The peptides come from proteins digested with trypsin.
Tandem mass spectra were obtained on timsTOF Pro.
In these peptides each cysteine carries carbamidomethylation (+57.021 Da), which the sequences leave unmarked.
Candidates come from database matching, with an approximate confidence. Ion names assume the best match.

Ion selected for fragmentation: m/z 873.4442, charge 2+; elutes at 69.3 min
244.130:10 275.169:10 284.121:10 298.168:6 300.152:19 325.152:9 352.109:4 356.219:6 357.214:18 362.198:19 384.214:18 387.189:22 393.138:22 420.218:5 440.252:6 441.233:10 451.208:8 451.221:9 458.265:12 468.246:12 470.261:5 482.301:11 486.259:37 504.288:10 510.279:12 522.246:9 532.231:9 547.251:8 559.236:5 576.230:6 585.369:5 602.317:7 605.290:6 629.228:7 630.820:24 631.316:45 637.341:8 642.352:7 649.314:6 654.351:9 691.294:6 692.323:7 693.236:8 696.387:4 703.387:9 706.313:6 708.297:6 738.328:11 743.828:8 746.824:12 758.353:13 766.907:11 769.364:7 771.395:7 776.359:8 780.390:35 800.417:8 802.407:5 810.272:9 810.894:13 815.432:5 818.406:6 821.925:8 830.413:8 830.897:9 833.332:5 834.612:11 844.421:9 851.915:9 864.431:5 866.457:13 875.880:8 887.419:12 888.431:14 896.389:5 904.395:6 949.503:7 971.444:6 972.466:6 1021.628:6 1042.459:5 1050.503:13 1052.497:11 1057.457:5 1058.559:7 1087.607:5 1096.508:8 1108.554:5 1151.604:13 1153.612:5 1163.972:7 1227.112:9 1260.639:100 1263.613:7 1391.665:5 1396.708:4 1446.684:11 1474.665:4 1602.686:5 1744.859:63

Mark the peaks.
y4+ at 362.198, y6+ at 637.341, y8+ at 887.419, y9+ at 1050.503, y11+ at 1260.639, y11++ at 630.820, y13+ at 1446.684, y14++ at 780.390, b4+ at 357.214, b5+ at 486.259, b7+ at 696.387, y14-H2O++ at 771.395, b5-H2O+ at 468.246, a5+ at 458.265, precursor-H2O++ at 864.431

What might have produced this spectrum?
SVLGEPIYSYQFGTGK
Estimated confidence: almost certain, 99%

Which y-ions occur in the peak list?
y4, y6, y8, y9, y11, y13 and y14.

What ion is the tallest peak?
The ion observed at m/z 1260.639 is y11+. It represents the last 11 residues (PIYSYQFGTGK), charge 1+.